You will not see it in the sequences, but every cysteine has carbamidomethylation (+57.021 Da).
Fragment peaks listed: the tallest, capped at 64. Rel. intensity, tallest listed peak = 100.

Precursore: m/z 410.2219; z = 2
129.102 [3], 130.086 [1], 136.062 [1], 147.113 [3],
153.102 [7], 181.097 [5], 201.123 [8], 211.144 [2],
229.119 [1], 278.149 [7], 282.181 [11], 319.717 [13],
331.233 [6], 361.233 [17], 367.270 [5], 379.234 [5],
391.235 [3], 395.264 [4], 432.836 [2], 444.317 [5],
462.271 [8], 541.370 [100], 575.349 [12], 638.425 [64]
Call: T[+79.9663]PPLAIK - firm, 99%
PTMs: phosphorylation on T1; Precursor error: -1.3 ppm; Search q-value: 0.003; Species: Mus musculus; Stretches of unproven order: A5-I6
Interpreted peaks: y5 at 541.370, y6 at 638.425, precursor-H3PO4++ at 361.233, y6++ at 319.717, b6-H3PO4 at 575.349, PLA internal at 282.181, b5-H3PO4 at 462.271, b3-H3PO4 at 278.149, y3 at 331.233, b2-H3PO4 at 181.097, y4 at 444.317, PPLA internal at 379.234, PLAI internal at 395.264, y1 at 147.113, y1-H2O at 129.102, b4-H3PO4 at 391.235, PL internal at 211.144, y1-NH3 at 130.086

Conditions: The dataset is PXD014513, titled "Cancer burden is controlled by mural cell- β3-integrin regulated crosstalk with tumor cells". Species sampled: Mus musculus. Lysis in 8 M urea, dilution to 2 M with HEPES, trypsin digestion, Oasis-HLB desalting, TiO2 phosphopeptide enrichment; LC-MS/MS on Q Exactive Plus. Sample conditions: extract: TiO2 phosphopeptide enrichment. The proteins had been digested by trypsin. Instrument | Q Exactive Plus.